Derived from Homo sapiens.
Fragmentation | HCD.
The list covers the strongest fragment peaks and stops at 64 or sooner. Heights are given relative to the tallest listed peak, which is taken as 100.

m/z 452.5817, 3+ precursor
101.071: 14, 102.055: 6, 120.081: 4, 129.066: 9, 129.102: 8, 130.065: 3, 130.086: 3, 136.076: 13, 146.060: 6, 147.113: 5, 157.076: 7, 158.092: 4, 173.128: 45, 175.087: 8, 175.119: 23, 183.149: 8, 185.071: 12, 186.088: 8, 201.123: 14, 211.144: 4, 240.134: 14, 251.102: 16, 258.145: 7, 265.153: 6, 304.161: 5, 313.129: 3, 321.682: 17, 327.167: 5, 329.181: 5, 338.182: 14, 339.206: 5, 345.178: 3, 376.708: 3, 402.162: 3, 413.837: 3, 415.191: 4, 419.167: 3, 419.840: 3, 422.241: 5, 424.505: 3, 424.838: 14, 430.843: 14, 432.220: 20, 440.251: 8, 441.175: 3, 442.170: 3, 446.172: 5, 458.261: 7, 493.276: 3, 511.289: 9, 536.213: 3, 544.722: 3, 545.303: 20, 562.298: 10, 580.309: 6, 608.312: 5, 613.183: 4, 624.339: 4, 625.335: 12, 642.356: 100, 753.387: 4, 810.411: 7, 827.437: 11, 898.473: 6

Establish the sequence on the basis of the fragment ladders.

The precursor appears at m/z 452.5817 with charge 3+; its neutral mass is 1354.723 Da.

Reading the y ions from the C-terminus, with water plus a proton (19.018) as the start:
y1 175.119: +156.101 = R
y2 304.161: +129.042 = E
y3 432.220: +128.059 = Q
y4 545.303: +113.083 = L/I
y5 642.356: +97.053 = P
y7 827.437: +185.081 = maybe A + N, or G + Q; order not shown
y8 898.473: +71.036 = A
Going from the last y ion to the whole peptide (MH+): 457.26 = a gap, not read here

Starting from a proton (1.007), the b series reads from the N-terminus:
b2 201.123: +200.116 = maybe L/I + S, or T + V; order not shown
b3 258.145: +57.022 = G
b4 345.178: +87.033 = S
b5 458.261: +113.083 = L/I

What the steps support is <200.116>GSLA<185.081>PLQER; they leave the rest open. Leu and Ile weigh the same, so both are written L.

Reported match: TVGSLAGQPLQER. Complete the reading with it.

200.116: TV, 200.116 by calculation
185.081: GQ, 185.080 by calculation
Whole peptide: calculated 1354.720 Da, measured 1354.723.

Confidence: 99%
Marked peaks: 101.071 immonium Q | 102.055 immonium E | 129.066 internal-AG | 158.092 y1-NH3 | 173.128 a2 | 175.119 y1 | 183.149 internal-PL-CO | 186.088 internal-GQ | 201.123 b2 | 211.144 internal-PL | 240.134 b3-H2O | 258.145 b3 | 304.161 y2 | 321.682 y5++ | 327.167 b4-H2O | 329.181 internal-GSLA | 345.178 b4 | 376.708 y6-H2O++ | 415.191 y3-NH3 | 432.220 y3 | 440.251 b5-H2O | 458.261 b5 | 511.289 b6-H2O | 545.303 y4 | 624.339 y5-H2O | 625.335 y5-NH3 | 642.356 y5 | 753.387 y6-NH3 | 810.411 y7-NH3 | 827.437 y7 | 898.473 y8